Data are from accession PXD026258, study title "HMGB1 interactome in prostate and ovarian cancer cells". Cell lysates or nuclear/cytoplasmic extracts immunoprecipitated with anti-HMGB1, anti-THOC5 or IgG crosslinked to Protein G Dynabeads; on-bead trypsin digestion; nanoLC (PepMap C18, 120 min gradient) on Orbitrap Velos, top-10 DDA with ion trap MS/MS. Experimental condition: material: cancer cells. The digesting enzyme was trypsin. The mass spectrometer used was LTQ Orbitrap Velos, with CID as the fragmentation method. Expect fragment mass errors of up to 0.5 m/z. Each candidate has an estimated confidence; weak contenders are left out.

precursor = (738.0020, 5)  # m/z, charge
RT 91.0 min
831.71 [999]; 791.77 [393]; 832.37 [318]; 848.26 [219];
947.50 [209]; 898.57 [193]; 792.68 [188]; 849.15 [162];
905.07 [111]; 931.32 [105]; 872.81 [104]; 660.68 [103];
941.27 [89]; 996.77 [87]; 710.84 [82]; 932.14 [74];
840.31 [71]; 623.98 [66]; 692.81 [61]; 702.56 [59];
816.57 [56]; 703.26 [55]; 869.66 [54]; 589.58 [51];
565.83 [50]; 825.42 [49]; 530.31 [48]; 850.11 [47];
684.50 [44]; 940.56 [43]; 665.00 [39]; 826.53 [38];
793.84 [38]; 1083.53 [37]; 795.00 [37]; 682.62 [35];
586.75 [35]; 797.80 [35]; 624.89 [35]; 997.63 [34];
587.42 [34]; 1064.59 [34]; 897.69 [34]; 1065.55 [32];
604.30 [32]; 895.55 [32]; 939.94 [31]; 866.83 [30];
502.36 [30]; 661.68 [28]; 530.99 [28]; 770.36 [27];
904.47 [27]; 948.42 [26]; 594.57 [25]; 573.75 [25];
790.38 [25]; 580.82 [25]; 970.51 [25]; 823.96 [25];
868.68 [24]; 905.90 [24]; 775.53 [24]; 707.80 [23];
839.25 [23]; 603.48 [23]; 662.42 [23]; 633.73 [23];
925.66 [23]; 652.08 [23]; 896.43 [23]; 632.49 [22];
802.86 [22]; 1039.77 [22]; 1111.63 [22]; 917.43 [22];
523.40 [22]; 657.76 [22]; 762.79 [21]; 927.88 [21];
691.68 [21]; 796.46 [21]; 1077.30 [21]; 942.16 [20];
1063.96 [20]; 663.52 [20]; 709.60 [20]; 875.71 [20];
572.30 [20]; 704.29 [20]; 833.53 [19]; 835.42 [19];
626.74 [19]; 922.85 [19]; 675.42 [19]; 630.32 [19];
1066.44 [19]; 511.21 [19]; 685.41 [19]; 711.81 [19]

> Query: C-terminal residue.
Lysine, i.e. K.

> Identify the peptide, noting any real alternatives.
SLEEIYLFSLPIKESEIIDFFLGASLKDEVLK
How sure: very high
Other possibilities: nothing close

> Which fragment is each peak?
660.68 [y12++], 791.77 [y14++], 832.37 [b14++], 996.77 [b17++], 848.26 [b7 or y15++], 931.32 [y8 or b16-H2O++]

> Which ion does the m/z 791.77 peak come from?
m/z 791.77 is labelled y14++, which refers to the last 14 residues (DFFLGASLKDEVLK), charge 2+.

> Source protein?
Small ribosomal subunit protein uS5 (RPS2, P15880), residues 77 to 108.

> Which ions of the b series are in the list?
b14 and b17.

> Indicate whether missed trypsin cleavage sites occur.
missed=2; after K13 and K27.